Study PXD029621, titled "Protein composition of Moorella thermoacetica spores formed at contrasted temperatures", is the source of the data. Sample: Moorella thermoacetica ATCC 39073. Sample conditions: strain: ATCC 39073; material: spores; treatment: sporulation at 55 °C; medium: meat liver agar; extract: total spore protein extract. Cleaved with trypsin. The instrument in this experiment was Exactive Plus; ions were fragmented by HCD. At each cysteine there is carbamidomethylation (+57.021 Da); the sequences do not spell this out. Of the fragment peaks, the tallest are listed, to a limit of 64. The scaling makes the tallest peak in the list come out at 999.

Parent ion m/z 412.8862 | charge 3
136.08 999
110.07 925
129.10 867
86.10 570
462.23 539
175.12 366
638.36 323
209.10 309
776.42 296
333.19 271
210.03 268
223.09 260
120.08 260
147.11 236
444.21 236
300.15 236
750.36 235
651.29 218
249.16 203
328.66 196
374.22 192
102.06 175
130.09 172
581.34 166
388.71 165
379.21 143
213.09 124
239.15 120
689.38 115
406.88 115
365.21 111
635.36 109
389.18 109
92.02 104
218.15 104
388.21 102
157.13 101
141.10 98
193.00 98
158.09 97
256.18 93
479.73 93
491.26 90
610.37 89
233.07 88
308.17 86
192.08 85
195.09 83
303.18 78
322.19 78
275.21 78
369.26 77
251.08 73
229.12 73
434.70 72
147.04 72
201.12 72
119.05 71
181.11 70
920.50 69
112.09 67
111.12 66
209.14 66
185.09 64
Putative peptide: VRLPDGHEASR
Estimated probability: 99%
PTMs: none
Formula: C51H85N19O17
Theoretical neutral mass: 1235.6371 Da
Mass error: -0.3 ppm
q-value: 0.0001
Residues the ladder does not order: V1-R2, P4-D5, A9-S10
Ions assigned:
  110.07 H immonium
  86.10 L/I immonium
  462.23 y(4)
  175.12 y(1)
  638.36 b(6)
  333.19 y(3)
  120.08 b(2)-NH3++
  444.21 y(4)-H2O
  300.15 y(5)++
  328.66 y(6)++
  102.06 E immonium
  581.34 b(5)
  379.21 b(7)-H2O++
  213.09 internal PD
  239.15 b(2)-NH3
  406.88 parent-H2O+++
  388.21 b(7)++
  158.09 y(1)-NH3
  256.18 b(2)
  610.37 a(6)
  195.09 internal GH
  369.26 b(3)
  434.70 y(8)++
  112.09 R-NH3 immonium
  185.09 internal PD-CO